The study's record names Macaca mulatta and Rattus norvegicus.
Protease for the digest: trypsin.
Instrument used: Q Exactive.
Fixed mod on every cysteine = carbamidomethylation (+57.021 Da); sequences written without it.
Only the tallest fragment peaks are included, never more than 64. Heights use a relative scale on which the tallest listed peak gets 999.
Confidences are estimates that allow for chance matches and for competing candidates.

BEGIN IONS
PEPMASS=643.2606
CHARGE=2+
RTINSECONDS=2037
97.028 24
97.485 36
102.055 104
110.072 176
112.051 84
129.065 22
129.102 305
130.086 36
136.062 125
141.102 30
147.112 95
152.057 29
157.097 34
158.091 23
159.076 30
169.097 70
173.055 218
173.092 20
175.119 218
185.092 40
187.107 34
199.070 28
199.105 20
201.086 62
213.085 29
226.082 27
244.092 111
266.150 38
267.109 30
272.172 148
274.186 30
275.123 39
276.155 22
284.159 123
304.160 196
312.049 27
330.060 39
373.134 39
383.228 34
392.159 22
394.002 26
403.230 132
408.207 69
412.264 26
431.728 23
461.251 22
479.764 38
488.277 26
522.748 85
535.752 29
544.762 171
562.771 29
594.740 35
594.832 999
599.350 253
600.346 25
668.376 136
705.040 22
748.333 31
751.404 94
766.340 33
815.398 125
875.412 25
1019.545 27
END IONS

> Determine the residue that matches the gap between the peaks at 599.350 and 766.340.
Peak-to-peak difference 166.990; matches serine (S) with phosphorylation, residue mass 166.998.

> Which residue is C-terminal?
Arginine, i.e. R.

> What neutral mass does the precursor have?
With 1.00728 as the proton mass, (m/z − 1.00728) × 2 = 1284.507 Da.

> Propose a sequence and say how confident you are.
DGAEM[Oxidation]S[Phospho]PVVER
Confidence in the match: 0.99

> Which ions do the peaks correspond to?
599.350	y5+
175.119	y1+
173.055	b2+
304.160	y2+
668.376	y6-H3PO4+
403.230	y3+
815.398	y7-H3PO4+
244.092	b3+
102.055	immonium E
408.207	y7-H3PO4++
373.134	b4+
766.340	y6+
748.333	y6-H2O+
226.082	b3-H2O+
158.091	y1-NH3+

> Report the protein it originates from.
Paralemmin 3 (PALM3, F7FV52, Macaca mulatta), residues 430 to 440 (shared; other genes: 1).